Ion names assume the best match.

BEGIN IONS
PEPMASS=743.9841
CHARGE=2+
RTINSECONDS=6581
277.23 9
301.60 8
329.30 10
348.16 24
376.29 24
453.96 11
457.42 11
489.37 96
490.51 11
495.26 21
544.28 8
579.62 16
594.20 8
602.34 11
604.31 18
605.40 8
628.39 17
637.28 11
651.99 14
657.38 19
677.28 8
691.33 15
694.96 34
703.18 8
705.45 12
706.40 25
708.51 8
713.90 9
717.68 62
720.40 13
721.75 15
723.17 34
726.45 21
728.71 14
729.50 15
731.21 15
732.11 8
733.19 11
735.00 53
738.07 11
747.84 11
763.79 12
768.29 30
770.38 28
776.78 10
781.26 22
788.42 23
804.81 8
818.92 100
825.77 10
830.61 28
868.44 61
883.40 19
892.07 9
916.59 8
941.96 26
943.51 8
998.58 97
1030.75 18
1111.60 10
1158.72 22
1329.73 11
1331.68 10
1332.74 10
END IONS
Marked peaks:
b7	998.58
y2	489.37
y4	717.68
precursor-H2O^2+	735.00
y5	830.61
b5	770.38
y1	376.29
y8	1158.72
b4	657.38
b6	883.40
y7	1030.75
y3	604.31
y2 13C	490.51
b2	457.42
b1	329.30
b8	1111.60
y3 13C	605.40
y6	943.51
b3	544.28
Ranked matches:
1. [+229.1629]-VQSLILDLK[+229.1629], 99%
Elemental formula: C63[13C]8H125N13[15N]2O18
Error: +0.0 ppm
Explained intensity: 41%
Backbone bonds with an ion: 8 of 8
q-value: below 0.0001
Taxon: Mus musculus
Order taken from the database: none

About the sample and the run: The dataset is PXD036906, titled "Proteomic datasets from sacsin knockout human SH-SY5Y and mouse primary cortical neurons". The sample was sourced from Mus musculus. Cleaved with trypsin. Peptide fragmentation: CID. Low-resolution MS/MS; allow 0.5 m/z on fragment masses.